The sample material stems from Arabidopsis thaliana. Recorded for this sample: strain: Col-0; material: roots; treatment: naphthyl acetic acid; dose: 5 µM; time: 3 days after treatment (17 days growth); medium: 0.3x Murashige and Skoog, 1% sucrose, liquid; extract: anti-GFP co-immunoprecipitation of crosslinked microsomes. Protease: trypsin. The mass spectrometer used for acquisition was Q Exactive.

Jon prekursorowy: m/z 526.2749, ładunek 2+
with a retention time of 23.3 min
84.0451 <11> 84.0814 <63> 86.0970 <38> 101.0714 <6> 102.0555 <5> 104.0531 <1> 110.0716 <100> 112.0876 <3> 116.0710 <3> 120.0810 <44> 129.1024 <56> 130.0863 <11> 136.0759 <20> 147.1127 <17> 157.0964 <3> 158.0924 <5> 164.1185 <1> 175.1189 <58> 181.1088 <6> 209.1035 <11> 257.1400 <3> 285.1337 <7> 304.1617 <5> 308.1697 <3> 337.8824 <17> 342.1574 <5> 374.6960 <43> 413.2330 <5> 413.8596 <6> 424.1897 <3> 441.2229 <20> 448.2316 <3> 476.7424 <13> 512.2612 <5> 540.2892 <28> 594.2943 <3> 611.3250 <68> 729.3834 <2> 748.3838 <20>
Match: VGFHAVHER 99%
PTMs: none; Molecular formula: C47H70N16O12; Bond coverage: 8 of 8; Measured neutral mass: 1050.535 Da; Order not fixed by the main ion series: none
Explained peaks:
84.0451 <11>(immonium E-H2O) 84.0814 <63>(none) 86.0970 <38>(none) 101.0714 <6>(none) 102.0555 <5>(immonium E) 104.0531 <1>(none) 110.0716 <100>(immonium H) 112.0876 <3>(immonium R-NH3) 116.0710 <3>(none) 120.0810 <44>(immonium F) 129.1024 <56>(a2) 130.0863 <11>(none) 136.0759 <20>(none) 147.1127 <17>(none) 157.0964 <3>(b2) 158.0924 <5>(y1-NH3) 164.1185 <1>(none) 175.1189 <58>(y1) 181.1088 <6>(HA-CO internal) 209.1035 <11>(HA internal) 257.1400 <3>(FH-CO internal) 285.1337 <7>(FH internal) 304.1617 <5>(b3) 308.1697 <3>(HAV internal) 337.8824 <17>(none) 342.1574 <5>(GFH internal) 374.6960 <43>(b7 2+) 413.2330 <5>(none) 413.8596 <6>(none) 424.1897 <3>(y3-NH3) 441.2229 <20>(b4) 448.2316 <3>(y7 2+) 476.7424 <13>(y8 2+) 512.2612 <5>(b5) 540.2892 <28>(y4) 594.2943 <3>(y5-NH3) 611.3250 <68>(b6) 729.3834 <2>(none) 748.3838 <20>(b7)